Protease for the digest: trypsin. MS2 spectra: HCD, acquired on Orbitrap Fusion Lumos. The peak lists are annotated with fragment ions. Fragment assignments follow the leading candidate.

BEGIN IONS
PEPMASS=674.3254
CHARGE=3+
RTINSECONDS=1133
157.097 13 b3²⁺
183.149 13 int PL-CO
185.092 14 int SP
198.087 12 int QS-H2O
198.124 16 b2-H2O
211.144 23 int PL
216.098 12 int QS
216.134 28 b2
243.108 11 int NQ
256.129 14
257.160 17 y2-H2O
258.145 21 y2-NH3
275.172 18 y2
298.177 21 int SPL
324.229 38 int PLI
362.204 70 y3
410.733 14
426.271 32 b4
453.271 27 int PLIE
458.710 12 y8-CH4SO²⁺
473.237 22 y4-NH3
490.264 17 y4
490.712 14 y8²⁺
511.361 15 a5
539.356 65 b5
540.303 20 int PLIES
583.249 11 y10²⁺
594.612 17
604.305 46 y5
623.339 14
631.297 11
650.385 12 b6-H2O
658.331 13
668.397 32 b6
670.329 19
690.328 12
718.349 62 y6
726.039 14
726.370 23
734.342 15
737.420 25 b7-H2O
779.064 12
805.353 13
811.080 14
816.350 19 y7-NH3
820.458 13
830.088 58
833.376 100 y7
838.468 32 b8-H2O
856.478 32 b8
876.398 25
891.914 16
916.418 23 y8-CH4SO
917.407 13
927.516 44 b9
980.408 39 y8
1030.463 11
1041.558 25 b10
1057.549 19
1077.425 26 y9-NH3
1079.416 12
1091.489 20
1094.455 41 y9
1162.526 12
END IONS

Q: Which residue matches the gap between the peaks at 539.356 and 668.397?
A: Difference 129.041, in line with glutamate (E) (residue mass 129.043).

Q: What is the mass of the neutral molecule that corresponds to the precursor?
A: 2019.954 Da, which is the difference m/z − 1.00728 multiplied by 3.

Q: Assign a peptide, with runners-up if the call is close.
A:
  KSPLIESTANM[Oxidation]DNNQSQK | 99%

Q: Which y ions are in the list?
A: y2, y3, y4, y5, y6, y7, y8, y9 and y10.